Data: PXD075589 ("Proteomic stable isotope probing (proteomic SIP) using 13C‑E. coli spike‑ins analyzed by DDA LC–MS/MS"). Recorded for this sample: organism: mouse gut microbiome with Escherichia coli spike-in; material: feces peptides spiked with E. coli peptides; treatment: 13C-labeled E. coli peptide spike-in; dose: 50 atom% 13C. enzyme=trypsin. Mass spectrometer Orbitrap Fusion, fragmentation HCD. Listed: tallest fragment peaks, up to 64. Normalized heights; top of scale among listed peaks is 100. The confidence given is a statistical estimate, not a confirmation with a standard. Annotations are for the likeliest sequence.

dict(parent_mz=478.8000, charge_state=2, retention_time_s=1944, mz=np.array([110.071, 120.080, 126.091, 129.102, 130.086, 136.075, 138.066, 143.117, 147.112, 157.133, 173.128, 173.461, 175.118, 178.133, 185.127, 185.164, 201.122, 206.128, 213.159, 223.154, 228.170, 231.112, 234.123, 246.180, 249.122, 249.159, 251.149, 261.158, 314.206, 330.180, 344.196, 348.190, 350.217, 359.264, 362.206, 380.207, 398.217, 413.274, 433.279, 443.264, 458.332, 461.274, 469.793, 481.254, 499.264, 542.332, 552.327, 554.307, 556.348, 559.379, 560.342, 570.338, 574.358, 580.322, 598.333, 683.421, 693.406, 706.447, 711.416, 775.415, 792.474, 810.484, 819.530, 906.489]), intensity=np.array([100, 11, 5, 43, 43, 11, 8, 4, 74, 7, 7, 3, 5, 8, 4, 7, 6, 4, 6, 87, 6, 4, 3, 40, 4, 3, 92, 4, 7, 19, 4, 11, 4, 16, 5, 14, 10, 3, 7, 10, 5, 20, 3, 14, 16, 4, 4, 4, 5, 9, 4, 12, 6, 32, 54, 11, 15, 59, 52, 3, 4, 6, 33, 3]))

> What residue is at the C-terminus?
Lysine (K).

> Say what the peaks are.
110.071 [Imm-H], 120.080 [Imm-F], 129.102 [y1-H2O+], 130.086 [y1-NH3+], 147.112 [y1+], 173.128 [internal TV-CO], 185.164 [internal VL-CO], 201.122 [internal TV], 213.159 [internal VL], 223.154 [a2+], 228.170 [y2-H2O+], 231.112 [internal FT-H2O], 246.180 [y2+], 249.122 [internal FT], 251.149 [b2+], 261.158 [internal LF], 314.206 [internal TVL], 330.180 [internal FTV-H2O], 344.196 [internal LFT-H2O], 348.190 [internal FTV], 359.264 [y3+], 362.206 [internal LFT], 380.207 [b3-H2O+], 398.217 [b3+], 413.274 [internal TVLV], 458.332 [y4+], 461.274 [internal LFTV], 469.793 [precursor-H2O++], 481.254 [b4-H2O+], 499.264 [b4+], 559.379 [y5+], 570.338 [a5+], 580.322 [b5-H2O+], 598.333 [b5+], 683.421 [a6+], 693.406 [b6-H2O+], 706.447 [y6+], 711.416 [b6+], 792.474 [b7-H2O+], 810.484 [b7+], 819.530 [y7+]

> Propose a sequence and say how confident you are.
HLFTVLVK
Conf.: confident

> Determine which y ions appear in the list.
y1, y2, y3, y4, y5, y6 and y7.